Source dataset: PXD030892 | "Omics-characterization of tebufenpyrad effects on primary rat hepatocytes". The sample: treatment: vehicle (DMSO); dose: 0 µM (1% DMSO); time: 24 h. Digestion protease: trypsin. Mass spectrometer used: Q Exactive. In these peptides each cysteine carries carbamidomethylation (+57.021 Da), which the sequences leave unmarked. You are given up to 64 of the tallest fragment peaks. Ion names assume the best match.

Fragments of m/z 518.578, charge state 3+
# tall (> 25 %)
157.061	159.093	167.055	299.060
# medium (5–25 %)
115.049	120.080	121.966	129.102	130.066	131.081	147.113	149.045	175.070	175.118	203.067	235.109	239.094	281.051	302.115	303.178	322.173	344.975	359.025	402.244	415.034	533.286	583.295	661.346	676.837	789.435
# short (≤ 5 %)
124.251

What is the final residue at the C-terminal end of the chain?
Residue: arginine (R).

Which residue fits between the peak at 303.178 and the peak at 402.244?
Observed difference: 99.066. Matching residue: valine (V). Residue mass: 99.068.

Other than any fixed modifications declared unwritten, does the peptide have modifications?
None.

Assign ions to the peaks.
y1 +R 175.118, y2 +Q 303.178, y3 +V 402.244, y4 +M 533.286, y5 +Q 661.346, y6 +K 789.435, y9^2+ +DFN 583.295, b2 +SD 203.067, a2 175.070, F immonium 120.080, W immonium 159.093

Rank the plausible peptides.
SDWDFNKQMVQR - 99%

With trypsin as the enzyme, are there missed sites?
n = 1; after K7.

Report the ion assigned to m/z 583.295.
m/z 583.295 represents y9^2+, namely the last 9 residues (DFNKQMVQR), charge 2+.

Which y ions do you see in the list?
y1, y2, y3, y4, y5, y6 and y9.